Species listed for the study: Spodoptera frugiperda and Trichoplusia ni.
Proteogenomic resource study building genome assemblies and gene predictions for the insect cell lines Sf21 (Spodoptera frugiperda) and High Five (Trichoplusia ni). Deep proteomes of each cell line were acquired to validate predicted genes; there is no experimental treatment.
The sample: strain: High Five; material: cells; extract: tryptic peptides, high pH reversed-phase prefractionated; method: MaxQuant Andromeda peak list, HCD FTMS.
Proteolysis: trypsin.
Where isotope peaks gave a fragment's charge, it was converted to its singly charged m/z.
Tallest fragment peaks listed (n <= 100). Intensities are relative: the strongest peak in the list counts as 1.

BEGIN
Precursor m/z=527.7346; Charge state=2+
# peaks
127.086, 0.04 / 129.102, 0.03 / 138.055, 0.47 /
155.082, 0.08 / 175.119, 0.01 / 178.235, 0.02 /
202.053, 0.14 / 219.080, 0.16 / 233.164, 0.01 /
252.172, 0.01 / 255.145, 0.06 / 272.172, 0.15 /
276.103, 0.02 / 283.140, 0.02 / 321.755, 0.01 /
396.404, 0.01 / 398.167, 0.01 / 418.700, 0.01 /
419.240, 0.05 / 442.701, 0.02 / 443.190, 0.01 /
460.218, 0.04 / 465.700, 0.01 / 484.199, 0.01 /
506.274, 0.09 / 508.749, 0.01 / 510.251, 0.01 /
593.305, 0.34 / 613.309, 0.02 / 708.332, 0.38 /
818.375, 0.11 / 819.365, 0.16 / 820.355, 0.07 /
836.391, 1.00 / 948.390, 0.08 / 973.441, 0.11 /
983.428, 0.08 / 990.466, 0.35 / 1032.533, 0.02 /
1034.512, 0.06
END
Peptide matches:
1. AM[+15.9949]QDSSFPR [99%]
Modified residues: oxidation on M2
Calculated mass: 1053.4549 Da
Precursor mass error: -0.3 ppm
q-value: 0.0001
Source protein: NFX1-type zinc finger-containing protein 1-like (LOC113498514, A0A7E5W1E6)
Taxon: Trichoplusia ni
Residues the ladder does not order: none
Fragment annotation:
- 836.39: y7
- 708.33: y6
- 593.31: y5
- 219.08: b2
- 819.37: y7-NH3
- 272.17: y2
- 818.38: y7-H2O
- 506.27: y4
- 155.08: b2-CH4SO
- 983.43: y8
- 255.15: y2-NH3
- 419.24: y3
- 276.10: internal-M[+15.9949]Q
- 283.14: b3-CH4SO
- 175.12: y1
- 398.17: b4-CH4SO
- 418.70: y7^2